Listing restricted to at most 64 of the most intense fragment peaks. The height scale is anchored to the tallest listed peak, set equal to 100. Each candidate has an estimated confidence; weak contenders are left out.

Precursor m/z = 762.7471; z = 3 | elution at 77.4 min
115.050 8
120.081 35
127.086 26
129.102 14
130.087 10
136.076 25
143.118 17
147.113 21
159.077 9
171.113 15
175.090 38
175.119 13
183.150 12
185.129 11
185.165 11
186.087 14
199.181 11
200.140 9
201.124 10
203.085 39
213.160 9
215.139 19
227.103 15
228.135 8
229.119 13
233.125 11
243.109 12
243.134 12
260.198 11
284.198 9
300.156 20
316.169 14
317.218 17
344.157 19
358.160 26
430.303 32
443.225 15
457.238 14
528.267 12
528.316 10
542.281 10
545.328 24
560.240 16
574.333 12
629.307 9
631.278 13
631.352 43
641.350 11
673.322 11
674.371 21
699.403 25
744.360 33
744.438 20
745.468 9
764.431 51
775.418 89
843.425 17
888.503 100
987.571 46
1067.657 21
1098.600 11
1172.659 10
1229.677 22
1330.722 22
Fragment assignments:
- 147.113: y1 +K
- 260.198: y2 +L
- 317.218: y3 +G
- 430.303: y4 +L
- 545.328: y5 +D
- 674.371: y6 +E
- 775.418: y7 +T
- 888.503: y8 +I
- 987.571: y9 +V
- 1172.659: y11 +GQ
- 1229.677: y12 +G
- 1330.722: y13 +T
- 203.085: b2 +AM
- 316.169: b3 +L
- 560.240: b5 +ED
- 673.322: b6 +I
- 744.360: b7 +A
- 843.425: b8 +V
- 129.102: y1-H2O
- 130.087: y1-NH3
- 1098.600: y10-NH3
- 175.090: a2
- 115.050: int GG
- 143.118: int AV-CO
- 159.077: int TG
- 171.113: int AV
- 185.129: int IA
- 185.165: int VL-CO
- 186.087: int GQ
- 200.140: int QV-CO
- 201.124: int DI-CO
- 213.160: int VL
- 215.139: int LT
- 228.135: int QV
- 229.119: int DI
- 243.109: int GGQ
- 243.134: int LE
- 284.198: int IAV
- 300.156: int DIA
- 344.157: int TGGQ
- 358.160: int LED
Best hit: AMLEDIAVLTGGQVITEDLGLK [confident]
PTMs: none
Calculated monoisotopic mass: 2285.2188 Da
Precursor error: +0.3 ppm
Share of listed intensity explained: 67%
Bond coverage: 18 of 21
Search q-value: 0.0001
Order not shown by the fragments: A1-M2, E4-D5, G12-Q13
Likely interfering peptide: SVQQMLLTAQDLQAAGINTPLILGGAALSR/4 at m/z 763.42, with y1 175.119, b4 443.225, y6 574.333, y7 631.352, y8 744.438, y11 1067.657

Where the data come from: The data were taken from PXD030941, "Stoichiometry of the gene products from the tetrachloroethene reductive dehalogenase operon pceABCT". The material is from Dehalobacter restrictus. Peptides were produced with trypsin as the protease. MS instrument: Orbitrap Exploris 480 | fragmentation: HCD.